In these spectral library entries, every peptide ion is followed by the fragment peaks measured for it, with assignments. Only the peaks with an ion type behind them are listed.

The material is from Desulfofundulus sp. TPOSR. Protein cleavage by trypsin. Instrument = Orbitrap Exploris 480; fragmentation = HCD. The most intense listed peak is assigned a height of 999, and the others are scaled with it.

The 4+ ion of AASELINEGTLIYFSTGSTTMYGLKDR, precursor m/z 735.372
102.056 133 imm E
104.053 130 imm M
115.087 182 a2
120.081 669 imm F
136.076 999 imm Y
143.082 221 b2
197.131 147 TL-H2O internal
215.140 260 TL internal
444.247 130 a5
472.241 139 b5
514.299 206 y4-NH3
585.323 172 b6
588.351 205 y5
614.808 364 y11++
665.326 534 y12++
699.368 155 b7
708.846 611 y13++
751.415 347 y6
782.379 719 y14++
863.916 548 y15++
864.409 850 y15++ M+1
920.464 197 y16++
920.967 311 y16++ M+1
968.475 228 b10-H2O
983.508 221 y8
1081.560 260 b11-H2O
1329.656 165 y12
Confidence in the match: high, 99%

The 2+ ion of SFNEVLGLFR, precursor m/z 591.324
102.056 85 imm E
120.081 999 imm F
175.120 254 y1
207.114 946 a2
216.099 68 NE-CO internal
226.082 57 NE-H2O internal
235.108 204 b2
244.094 229 NE internal
262.120 48 FN internal
305.164 68 y2-NH3
322.192 45 y2
343.164 119 NEV internal
349.153 112 b3
435.275 45 y3
461.168 38 b4-NH3
478.193 155 b4
492.296 553 y4
588.354 48 y5-NH3
605.379 966 y5
704.449 601 y6
833.497 354 y7
930.512 94 y8-NH3
947.535 725 y8
Confidence in the match: high, 99%

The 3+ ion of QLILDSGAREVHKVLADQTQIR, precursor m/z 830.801
101.071 51 a1
110.072 78 imm H
175.119 71 y1
214.156 286 a2
224.140 67 b2-H2O
242.151 247 b2
266.162 46 HK internal
337.225 40 b3-H2O
338.213 39 b3-NH3
355.235 160 b3
586.346 123 y10++
645.371 196 y5
651.359 33 b12-H2O++
651.843 46 b12-NH3++
654.879 79 y11++
660.363 74 b12++
704.415 34 y12++
715.409 87 b13-H2O++
715.895 225 b13-NH3++
724.407 243 b13++
760.399 137 y6
764.942 73 b14-H2O++
765.434 177 b14-NH3++
773.941 205 b14++
821.975 56 b15-NH3++
822.478 62 b15-NH3++ M+1
825.130 999 parent-NH3+++
911.018 40 y16++
944.518 416 y8
954.527 255 b9
1003.537 44 y18-NH3++
1012.045 195 y18++
1012.543 311 y18++ M+1
1043.587 358 y9
1068.591 408 y19++
1083.592 41 b10
1116.599 34 y20-NH3++
1125.131 370 y20++
1165.639 58 b11-NH3
1171.682 89 y10
1181.674 34 y21++
1182.668 98 b11
1319.710 73 b12
Confidence in the match: high, 99%